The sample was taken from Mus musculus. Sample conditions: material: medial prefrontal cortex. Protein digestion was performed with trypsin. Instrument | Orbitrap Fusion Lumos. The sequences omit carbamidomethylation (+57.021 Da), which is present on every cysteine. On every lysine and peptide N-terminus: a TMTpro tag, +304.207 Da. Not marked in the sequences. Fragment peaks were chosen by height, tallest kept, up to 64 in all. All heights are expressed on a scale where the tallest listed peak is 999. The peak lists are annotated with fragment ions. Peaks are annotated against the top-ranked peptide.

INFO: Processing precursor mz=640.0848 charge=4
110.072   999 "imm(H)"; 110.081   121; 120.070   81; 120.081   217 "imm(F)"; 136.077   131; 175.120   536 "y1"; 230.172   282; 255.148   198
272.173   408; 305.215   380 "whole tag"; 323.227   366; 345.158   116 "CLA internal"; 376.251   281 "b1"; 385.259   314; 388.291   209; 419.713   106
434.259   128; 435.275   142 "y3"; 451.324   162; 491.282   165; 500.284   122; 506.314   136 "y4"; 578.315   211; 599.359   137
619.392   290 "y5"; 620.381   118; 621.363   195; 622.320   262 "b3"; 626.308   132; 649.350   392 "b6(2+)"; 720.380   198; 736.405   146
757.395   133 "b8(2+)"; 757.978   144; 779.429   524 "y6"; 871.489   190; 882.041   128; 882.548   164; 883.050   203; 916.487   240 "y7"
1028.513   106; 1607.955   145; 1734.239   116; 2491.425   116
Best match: AMDNKETDQHCLALFR
How sure: firm, 99%
Molecular formula: C97[13C]14H179N27[15N]4O33S2 | Theoretical neutral mass: 2556.3074 Da | Precursor error: +1.0 ppm | Backbone bonds with an ion: 10 of 15 | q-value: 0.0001 | Protein: Palmitoyl thioesterase CPT1C (Cpt1c, Q8BGD5) | Residues: 614-629 | Species: Mus musculus | Precursor neutral mass: 2556.310 Da